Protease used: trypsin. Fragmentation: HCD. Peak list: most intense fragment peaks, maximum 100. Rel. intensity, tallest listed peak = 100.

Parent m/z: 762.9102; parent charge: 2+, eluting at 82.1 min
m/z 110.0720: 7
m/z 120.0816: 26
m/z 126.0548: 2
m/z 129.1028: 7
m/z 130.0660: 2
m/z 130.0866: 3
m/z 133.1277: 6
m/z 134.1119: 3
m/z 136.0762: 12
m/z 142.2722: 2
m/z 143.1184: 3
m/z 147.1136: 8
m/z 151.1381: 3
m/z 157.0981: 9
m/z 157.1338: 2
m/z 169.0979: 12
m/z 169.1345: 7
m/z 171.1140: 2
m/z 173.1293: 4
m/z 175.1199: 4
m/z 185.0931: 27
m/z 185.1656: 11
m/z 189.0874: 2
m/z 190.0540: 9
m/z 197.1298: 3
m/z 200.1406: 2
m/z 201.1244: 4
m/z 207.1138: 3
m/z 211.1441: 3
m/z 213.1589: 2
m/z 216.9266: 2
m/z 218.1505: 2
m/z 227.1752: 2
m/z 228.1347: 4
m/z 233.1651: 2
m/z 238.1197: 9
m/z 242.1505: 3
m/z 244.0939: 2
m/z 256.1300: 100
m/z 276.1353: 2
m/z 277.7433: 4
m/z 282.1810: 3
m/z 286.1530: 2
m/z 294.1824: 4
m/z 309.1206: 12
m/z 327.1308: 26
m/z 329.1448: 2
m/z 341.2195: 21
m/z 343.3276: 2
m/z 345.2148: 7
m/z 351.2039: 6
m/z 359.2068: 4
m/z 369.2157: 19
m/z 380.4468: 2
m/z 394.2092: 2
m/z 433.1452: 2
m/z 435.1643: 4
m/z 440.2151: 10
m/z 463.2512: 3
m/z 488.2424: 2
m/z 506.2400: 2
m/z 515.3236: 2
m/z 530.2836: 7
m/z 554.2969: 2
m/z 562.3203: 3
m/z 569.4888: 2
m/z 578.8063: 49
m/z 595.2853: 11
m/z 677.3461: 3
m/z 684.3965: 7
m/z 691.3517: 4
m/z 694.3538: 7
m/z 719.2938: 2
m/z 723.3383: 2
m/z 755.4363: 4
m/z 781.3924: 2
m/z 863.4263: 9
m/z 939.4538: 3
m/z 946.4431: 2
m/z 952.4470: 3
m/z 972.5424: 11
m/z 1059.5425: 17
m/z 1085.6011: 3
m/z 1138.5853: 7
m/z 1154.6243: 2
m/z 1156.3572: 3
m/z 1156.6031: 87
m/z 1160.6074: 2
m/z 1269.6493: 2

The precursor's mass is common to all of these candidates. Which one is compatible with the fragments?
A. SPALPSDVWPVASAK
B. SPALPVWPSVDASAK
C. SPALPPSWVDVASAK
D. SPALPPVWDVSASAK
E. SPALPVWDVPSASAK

Final answer: D, SPALPPVWDVSASAK. Matching the b and y ions to the spectrum gives 9 for A, 10 for B, 9 for C, 13 for D and 10 for E.

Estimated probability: 0.99
Peak annotations: y1-H2O at 129.1028, y1-NH3 at 130.0866, y1 at 147.1136, a2 at 157.0981, int(PA) at 169.0979, int(PV-CO) at 169.1345, b2 at 185.0931, int(PV) at 197.1298, y2-H2O at 200.1406, y2-NH3 at 201.1244, int(LP) at 211.1441, y2 at 218.1505, a3 at 228.1347, b3-H2O at 238.1197, b3 at 256.1300, int(PAL) at 282.1810, int(PPV) at 294.1824, a4 at 341.2195, b4-H2O at 351.2039, b4 at 369.2157, y5 at 463.2512, y10²⁺ at 530.2836, y6 at 562.3203, y11²⁺ at 578.8063, int(PPVWD) at 595.2853, y7 at 677.3461, int(PPVWDV) at 694.3538, y8 at 863.4263, y10 at 1059.5425, y11-H2O at 1138.5853, y11 at 1156.6031